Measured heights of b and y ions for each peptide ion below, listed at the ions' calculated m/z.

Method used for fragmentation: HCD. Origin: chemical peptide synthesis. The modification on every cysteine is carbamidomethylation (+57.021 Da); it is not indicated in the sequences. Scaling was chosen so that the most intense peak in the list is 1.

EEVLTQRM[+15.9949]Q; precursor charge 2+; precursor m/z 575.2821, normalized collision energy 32
679.3192 (1.00) y5+
259.0925 (0.68) b2+
792.4033 (0.62) y6+
578.2715 (0.34) y4+
891.4717 (0.28) y7+
358.1609 (0.23) b3+
450.2129 (0.16) y3+
147.0764 (0.10) y1+
396.7053 (0.05) y6++
294.1118 (0.04) y2+
856.4523 (0.03) b7+
1003.4877 (0.03) b8+
446.2395 (0.02) y7++
471.2449 (0.02) b4+
1020.5143 (0.02) y8+

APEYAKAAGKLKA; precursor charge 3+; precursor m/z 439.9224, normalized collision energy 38
218.1499 (1.00) y2+
658.4246 (0.60) y7+
587.3875 (0.59) y6+
516.3504 (0.52) y5+
169.0972 (0.39) b2+
461.2031 (0.35) b4+
331.2340 (0.33) y3+
393.7634 (0.27) y8++
510.8137 (0.26) y10++
330.6712 (0.24) b6++
786.5196 (0.23) y8+
294.1974 (0.20) y6++
298.1397 (0.20) b3+
575.3350 (0.20) y11++
429.2820 (0.18) y9++
857.5567 (0.17) y9+
459.3289 (0.11) y4+
258.6788 (0.08) y5++
329.7159 (0.08) y7++
366.1898 (0.07) b7++
623.8613 (0.06) y12++
660.3351 (0.06) b6+
1020.6201 (0.06) y10+
731.3723 (0.05) b7+
532.2402 (0.03) b5+
1149.6626 (0.02) y11+

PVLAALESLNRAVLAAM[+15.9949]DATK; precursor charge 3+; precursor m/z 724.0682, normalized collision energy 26
987.5381 (1.00) y19++
197.1284 (0.53) b2+
930.9960 (0.53) y18++
895.4775 (0.47) y17++
859.9589 (0.31) y16++
310.2125 (0.24) b3+
803.4169 (0.23) y15++
381.2496 (0.17) b4+
618.3589 (0.17) b12++
738.8956 (0.16) y14++
836.4182 (0.16) y8+
452.2867 (0.13) b5+
667.8932 (0.12) b13++
1037.0723 (0.11) y20++
723.3342 (0.10) y7+
582.8404 (0.09) b11++
565.3708 (0.07) b6+
652.2971 (0.07) y6+
695.3796 (0.06) y13++
319.1976 (0.04) y3+
248.1605 (0.03) y2+
638.8375 (0.03) y12++
694.4134 (0.03) b7+
759.9537 (0.03) b15++
935.4866 (0.03) y9+
147.1128 (0.02) y1+
581.2599 (0.02) y5+
1006.5237 (0.02) y10+
418.7128 (0.01) y8++
434.2245 (0.01) y4+
1334.7791 (0.01) b13+

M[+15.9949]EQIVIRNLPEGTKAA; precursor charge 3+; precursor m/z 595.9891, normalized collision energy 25
673.3515 (1.00) y7+
755.4410 (0.70) y14++
634.8697 (0.59) y12++
691.4117 (0.57) y13++
557.3079 (0.46) b9++
500.7658 (0.41) b8++
337.1794 (0.38) y7++
585.3355 (0.32) y11++
277.0853 (0.27) b2+
405.1439 (0.27) b3+
528.7935 (0.19) y10++
518.2279 (0.16) b4+
819.9623 (0.16) y15++
1113.6085 (0.11) b9+
161.0921 (0.08) y2+
447.2562 (0.08) y5+
617.2963 (0.08) b5+
1000.5244 (0.08) b8+
443.7444 (0.05) b7++
576.2988 (0.05) y6+
749.3901 (0.05) b13++
289.1870 (0.03) y3+
730.3804 (0.03) b6+
786.4356 (0.03) y8+

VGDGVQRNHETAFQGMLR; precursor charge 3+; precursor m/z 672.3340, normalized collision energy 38
175.1190 (1.00) y1+
923.4767 (0.80) y8+
872.4390 (0.71) y15++
958.4632 (0.61) y17++
751.3920 (0.60) y6+
822.4291 (0.54) y7+
476.2650 (0.40) y4+
604.3235 (0.34) y5+
1052.5193 (0.30) y9+
482.2414 (0.25) b9++
826.4166 (0.25) b8+
157.0972 (0.24) b2+
929.9525 (0.19) y16++
546.7627 (0.18) b10++
794.3940 (0.18) y13++
272.1241 (0.09) b3+
963.4755 (0.09) b9+
288.2030 (0.08) y2+
597.2865 (0.08) b11++
329.1456 (0.07) b4+
1303.6212 (0.06) y11+

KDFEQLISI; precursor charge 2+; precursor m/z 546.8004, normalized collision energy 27
219.1339 (1.00) y2+
761.3828 (0.71) b6+
874.4669 (0.67) b7+
132.1019 (0.25) y1+
648.2988 (0.25) b5+
961.4989 (0.16) b8+
481.2531 (0.12) b8++
324.6530 (0.05) b5++
332.2180 (0.04) y3+
381.1951 (0.04) b6++
520.2402 (0.04) b4+
391.1976 (0.03) b3+
244.1292 (0.02) b2+
437.7371 (0.01) b7++